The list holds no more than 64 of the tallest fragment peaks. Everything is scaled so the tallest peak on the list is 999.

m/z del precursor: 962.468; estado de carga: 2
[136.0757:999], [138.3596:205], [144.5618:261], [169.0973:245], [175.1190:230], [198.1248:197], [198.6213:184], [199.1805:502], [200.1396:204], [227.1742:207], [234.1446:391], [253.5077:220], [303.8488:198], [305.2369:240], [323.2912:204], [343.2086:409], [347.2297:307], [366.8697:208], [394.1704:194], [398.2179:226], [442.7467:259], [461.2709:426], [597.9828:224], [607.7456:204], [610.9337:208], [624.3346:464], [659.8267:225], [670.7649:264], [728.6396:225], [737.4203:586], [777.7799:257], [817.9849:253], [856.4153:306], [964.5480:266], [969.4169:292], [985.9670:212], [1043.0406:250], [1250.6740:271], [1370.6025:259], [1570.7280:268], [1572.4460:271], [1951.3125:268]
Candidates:
  LLQDDDEMNILYNLSK, 0.90
Modified residues: none
Backbone bonds with an ion: 7 of 15
From protein: Phosphodiesterase (pde1cb, A0A8P4KP41)
Location: 421-436
Neutral mass: 1922.921 Da
Explained peaks: Imm-Y at 136.0757; a2 at 199.1805; b2 at 227.1742; y2 at 234.1446; y3 at 347.2297; y4 at 461.2709; y5 at 624.3346; y6 at 737.4203; y8 at 964.5480

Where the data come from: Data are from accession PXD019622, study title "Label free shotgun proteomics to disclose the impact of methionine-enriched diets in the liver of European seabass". Sample species: Dicentrarchus labrax. The peptides result from digestion with trypsin. Acquisition was done on Q Exactive.